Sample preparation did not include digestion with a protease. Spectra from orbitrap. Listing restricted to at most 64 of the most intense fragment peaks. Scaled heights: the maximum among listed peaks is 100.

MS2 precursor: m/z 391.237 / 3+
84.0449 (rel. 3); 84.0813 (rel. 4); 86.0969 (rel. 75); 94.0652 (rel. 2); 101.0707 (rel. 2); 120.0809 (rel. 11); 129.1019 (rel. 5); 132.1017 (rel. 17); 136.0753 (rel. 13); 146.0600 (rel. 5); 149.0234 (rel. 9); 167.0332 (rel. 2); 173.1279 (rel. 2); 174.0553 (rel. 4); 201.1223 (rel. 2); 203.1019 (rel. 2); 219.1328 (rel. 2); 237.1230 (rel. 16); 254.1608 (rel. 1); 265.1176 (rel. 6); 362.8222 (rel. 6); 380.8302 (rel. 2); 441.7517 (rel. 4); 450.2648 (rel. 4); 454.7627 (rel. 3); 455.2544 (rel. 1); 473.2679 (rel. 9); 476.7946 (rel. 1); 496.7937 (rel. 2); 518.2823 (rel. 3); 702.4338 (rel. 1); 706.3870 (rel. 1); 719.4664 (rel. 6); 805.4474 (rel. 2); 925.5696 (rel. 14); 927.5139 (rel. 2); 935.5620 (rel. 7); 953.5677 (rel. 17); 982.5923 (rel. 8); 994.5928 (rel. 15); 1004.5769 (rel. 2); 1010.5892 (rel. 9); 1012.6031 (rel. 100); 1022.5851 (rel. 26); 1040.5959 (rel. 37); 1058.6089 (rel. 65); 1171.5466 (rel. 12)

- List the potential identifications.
  #1 LPRVPRFSSL | 0.99

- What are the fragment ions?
  86.10 immonium L/I; 120.08 immonium F; 132.10 y1; 201.12 y2-H2O; 219.13 y2; 254.16 int PR; 702.43 b6-NH3; 706.39 y6; 719.47 b6; 805.45 y7; 925.57 a8; 935.56 b8-H2O; 953.57 b8; 1012.60 a9; 1022.59 b9-H2O; 1040.60 b9; 1058.61 y9

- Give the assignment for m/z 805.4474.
  That peak, m/z 805.4474, is y7: the last 7 residues (VPRFSSL), charge 1+.

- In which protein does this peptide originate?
  Transcriptional activator GLI3 (GLI3, P10071), residues 1018 to 1027.